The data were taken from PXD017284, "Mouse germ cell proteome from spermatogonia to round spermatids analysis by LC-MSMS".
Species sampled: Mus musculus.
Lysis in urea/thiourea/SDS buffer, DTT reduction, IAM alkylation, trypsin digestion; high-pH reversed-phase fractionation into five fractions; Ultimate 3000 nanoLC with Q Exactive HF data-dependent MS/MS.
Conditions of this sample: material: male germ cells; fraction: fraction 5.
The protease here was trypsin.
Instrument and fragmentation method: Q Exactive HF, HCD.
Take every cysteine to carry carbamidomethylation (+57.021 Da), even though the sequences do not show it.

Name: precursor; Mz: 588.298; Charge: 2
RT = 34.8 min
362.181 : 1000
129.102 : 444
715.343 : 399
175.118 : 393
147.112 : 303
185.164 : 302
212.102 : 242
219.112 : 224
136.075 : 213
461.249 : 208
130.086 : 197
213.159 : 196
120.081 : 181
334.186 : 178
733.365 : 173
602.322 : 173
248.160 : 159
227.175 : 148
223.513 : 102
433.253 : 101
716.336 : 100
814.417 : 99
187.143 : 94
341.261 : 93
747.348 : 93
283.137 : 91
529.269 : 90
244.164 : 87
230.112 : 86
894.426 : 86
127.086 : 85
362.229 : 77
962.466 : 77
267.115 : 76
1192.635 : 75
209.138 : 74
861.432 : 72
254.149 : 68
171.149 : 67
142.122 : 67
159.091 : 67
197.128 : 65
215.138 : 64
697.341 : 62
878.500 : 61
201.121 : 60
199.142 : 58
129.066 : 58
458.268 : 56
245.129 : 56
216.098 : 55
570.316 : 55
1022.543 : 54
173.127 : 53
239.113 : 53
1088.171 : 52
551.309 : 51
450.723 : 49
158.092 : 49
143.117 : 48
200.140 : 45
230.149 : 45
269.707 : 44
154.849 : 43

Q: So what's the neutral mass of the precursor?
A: The m/z less the proton mass (1.00728), all multiplied by 2, is 1174.581 Da.

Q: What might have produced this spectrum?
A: (pyro)-QIHVWSGHTK, confident

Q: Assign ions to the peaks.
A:
129.10  y1-H2O
130.09  y1-NH3
147.11  y1
159.09  immonium W
197.13  a2
230.15  y2-H2O
248.16  y2
334.19  a3
362.18  b3
433.25  a4
461.25  b4
529.27  y5
697.34  y6-H2O
715.34  y6
814.42  y7
Further peaks fit a co-eluting peptide: VLTQMGSPSVR (2+, m/z 587.81): y1 175.12, b2 213.16, y4 458.27, y6 602.32, y7 733.37, y9 962.47